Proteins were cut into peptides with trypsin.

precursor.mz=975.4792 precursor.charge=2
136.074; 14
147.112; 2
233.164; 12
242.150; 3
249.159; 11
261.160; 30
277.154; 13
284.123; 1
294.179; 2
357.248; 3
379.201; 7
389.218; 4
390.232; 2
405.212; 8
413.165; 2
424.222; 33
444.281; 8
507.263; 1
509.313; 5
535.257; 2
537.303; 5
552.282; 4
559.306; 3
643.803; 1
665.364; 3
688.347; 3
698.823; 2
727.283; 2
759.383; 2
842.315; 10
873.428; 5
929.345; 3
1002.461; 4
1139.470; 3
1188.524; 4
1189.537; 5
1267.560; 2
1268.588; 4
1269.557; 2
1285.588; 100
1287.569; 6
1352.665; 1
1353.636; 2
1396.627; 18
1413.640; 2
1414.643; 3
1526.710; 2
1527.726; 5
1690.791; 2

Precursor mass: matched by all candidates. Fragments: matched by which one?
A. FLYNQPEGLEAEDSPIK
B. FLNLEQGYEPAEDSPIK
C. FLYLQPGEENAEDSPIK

C. Matched b and y ions: 10 for A, 8 for B and 16 for C.

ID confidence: near certain
Peak identities:
1285.588,y12
424.222,b3
261.160,b2
1396.627,y13-NH3
136.074,Y immonium
277.154,internal LY
233.164,a2
249.159,internal LY-CO
405.212,internal YLQ
444.281,y4
1189.537,y11+i
537.303,b4
873.428,y8
509.313,a4
1002.461,y9
1188.524,y11
242.150,internal LQ
559.306,y5
357.248,y3
1414.643,y13+i
688.347,y6
665.364,b5
759.383,y7
1267.560,y12-H2O
1413.640,y13
147.112,y1
1526.710,y14
413.165,internal PGEE
284.123,internal PGE